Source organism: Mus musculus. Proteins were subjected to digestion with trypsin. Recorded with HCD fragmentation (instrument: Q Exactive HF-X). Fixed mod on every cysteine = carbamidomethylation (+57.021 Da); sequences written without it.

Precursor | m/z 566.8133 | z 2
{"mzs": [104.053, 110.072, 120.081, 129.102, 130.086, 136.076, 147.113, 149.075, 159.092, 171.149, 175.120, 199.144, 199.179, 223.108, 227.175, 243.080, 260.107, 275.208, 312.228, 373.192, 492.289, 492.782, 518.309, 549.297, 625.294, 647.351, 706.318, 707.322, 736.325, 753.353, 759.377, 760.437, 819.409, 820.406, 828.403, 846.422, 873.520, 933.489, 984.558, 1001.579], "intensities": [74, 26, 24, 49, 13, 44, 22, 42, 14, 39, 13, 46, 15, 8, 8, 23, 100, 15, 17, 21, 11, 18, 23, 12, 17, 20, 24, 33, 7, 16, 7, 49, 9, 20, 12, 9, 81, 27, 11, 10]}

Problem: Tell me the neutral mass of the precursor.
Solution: That works out to 1131.612 Da: (m/z − 1.00728) × 2.

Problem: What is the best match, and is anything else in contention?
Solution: MQILEGWKK
Certainty: 99%

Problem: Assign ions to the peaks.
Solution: 260.11 -> b2 | 873.52 -> y7 | 104.05 -> imm(M) | 129.10 -> y1-18 | 760.44 -> y6 | 243.08 -> b2-17 | 518.31 -> y4 | 147.11 -> y1 | 373.19 -> b3 | 647.35 -> y5 | 492.78 -> y8-17(2+) | 199.18 -> int(IL-28) | 275.21 -> y2 | 159.09 -> imm(W) | 130.09 -> y1-17 | 492.29 -> y8-18(2+) | 984.56 -> y8-17 | 1001.58 -> y8 | 227.18 -> int(IL)

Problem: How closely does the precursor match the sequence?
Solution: theoretical_mz=566.8128; error=+0.9 ppm.

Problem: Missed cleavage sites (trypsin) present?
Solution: 1, on the C-terminal side of K8.

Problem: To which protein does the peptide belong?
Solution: NAD(P)H dehydrogenase [quinone] 1 (Nqo1, Q64669), residues 202 to 210.